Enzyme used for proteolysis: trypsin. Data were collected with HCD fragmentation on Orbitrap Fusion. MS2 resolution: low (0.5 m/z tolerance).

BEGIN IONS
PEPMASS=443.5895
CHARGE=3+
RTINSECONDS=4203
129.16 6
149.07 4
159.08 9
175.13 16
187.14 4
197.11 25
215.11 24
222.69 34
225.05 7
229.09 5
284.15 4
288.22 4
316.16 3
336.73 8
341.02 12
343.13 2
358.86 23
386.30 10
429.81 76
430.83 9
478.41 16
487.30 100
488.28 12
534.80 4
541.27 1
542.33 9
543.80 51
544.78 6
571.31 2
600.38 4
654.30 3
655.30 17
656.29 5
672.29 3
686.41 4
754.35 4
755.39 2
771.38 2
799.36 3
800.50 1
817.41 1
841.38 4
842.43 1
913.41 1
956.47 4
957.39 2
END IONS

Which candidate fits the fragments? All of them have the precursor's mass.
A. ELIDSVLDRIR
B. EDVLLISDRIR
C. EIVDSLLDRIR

A - ELIDSVLDRIR.

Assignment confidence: confident, 99%
What each peak is: 175.13 y1 +R, 288.22 y2 +I, 222.69 y3++ +R, 672.29 y5 +LD, 336.73 y5++, 429.81 y7++ +SV, 487.30 y8++ +D, 543.80 y9++ +I, 600.38 y10++ +L, 542.33 y4-NH3, 655.30 y5-NH3, 478.41 y8-H2O++, 534.80 y9-H2O++, 215.11 a2, 656.29 y5-NH3 M+1